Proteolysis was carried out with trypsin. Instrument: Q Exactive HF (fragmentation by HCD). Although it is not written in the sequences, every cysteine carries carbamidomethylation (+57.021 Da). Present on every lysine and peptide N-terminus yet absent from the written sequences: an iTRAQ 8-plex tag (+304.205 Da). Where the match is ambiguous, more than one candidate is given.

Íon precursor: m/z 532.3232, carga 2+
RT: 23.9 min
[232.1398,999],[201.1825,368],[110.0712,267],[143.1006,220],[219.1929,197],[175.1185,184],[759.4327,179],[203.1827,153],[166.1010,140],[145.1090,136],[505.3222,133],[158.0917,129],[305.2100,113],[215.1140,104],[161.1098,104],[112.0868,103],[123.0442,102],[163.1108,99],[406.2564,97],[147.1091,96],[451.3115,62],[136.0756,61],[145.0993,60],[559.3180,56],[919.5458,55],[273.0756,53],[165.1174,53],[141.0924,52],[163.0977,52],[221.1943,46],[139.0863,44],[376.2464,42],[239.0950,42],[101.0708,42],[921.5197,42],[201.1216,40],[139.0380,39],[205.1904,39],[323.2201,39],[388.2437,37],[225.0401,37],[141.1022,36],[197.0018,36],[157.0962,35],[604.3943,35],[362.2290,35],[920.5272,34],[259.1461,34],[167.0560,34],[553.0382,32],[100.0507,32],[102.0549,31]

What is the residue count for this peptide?
A total of 7 residues.

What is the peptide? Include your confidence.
{"TVVIDGR": 0.95}

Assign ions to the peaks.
{"immonium R-NH3": 112.0868, "y1-NH3": 158.0917, "y1": 175.1185, "y2-NH3": 215.1140, "y2": 232.1398, "intact tag": 305.2100, "b1": 406.2564, "b2": 505.3222, "y5": 559.3180, "b3": 604.3943}

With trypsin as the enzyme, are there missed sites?
There are none.

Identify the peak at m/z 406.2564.
At m/z 406.2564 the ion is b1, which denotes the first residue (T), charge 1+.

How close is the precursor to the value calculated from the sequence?
Calculation gives m/z 532.3243, hence an error of -2.0 ppm.